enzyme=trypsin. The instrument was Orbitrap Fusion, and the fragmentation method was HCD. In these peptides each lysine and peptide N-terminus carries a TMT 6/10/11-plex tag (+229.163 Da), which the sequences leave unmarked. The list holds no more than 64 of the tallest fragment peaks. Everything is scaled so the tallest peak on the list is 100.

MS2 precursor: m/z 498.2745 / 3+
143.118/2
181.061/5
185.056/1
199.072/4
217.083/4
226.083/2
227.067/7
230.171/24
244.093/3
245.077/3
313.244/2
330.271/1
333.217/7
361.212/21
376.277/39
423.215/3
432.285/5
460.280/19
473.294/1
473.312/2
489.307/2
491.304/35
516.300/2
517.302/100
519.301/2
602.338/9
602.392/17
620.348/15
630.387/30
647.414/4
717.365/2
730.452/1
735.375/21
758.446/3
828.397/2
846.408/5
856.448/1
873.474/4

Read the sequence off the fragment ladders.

The neutral mass calculated from the precursor m/z 498.2745 and charge 3+ is 1491.802 Da.

y series | from C-terminus | start H2O + H+ (19.018):
y1 376.277: +357.259 = K(+229.16)
y2 491.304: +115.027 = D
y3 620.348: +129.044 = E
y4 735.375: +115.027 = D
From the final y ion to the whole peptide (MH+): 757.43 = an unassigned stretch

b ladder as read from the N-terminus, with a proton (1.007) as the base:
b1 361.212: +360.205 = M with the terminal +229.16
b2 460.280: +99.068 = V
b3 517.302: +57.022 = G
b4 630.387: +113.085 = L/I
b5 758.446: +128.059 = Q
b6 873.474: +115.028 = D
Difference between MH+ less water and the last b ion: 601.32 = an unassigned stretch

We match the spectrum to MVGLQDEDK, calculated mass 1491.801 Da. The mass differences alone cannot distinguish L from I.

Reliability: 99%
Ion assignments:
| m/z | ion |
|---|---|
| 217.083 | internal DE-28 |
| 227.067 | internal DE-18 |
| 230.171 | whole tag |
| 244.093 | internal QD |
| 245.077 | internal DE |
| 333.217 | a1 |
| 361.212 | b1 |
| 376.277 | y1 |
| 423.215 | y5-18^2+ |
| 432.285 | a2 |
| 460.280 | b2 |
| 473.294 | y2-18 |
| 489.307 | a3 |
| 491.304 | y2 |
| 517.302 | b3 |
| 602.338 | y3-18 |
| 602.392 | a4 |
| 620.348 | y3 |
| 630.387 | b4 |
| 717.365 | y4-18 |
| 730.452 | a5 |
| 735.375 | y4 |
| 758.446 | b5 |
| 846.408 | y5-17 |
| 856.448 | b6-17 |
| 873.474 | b6 |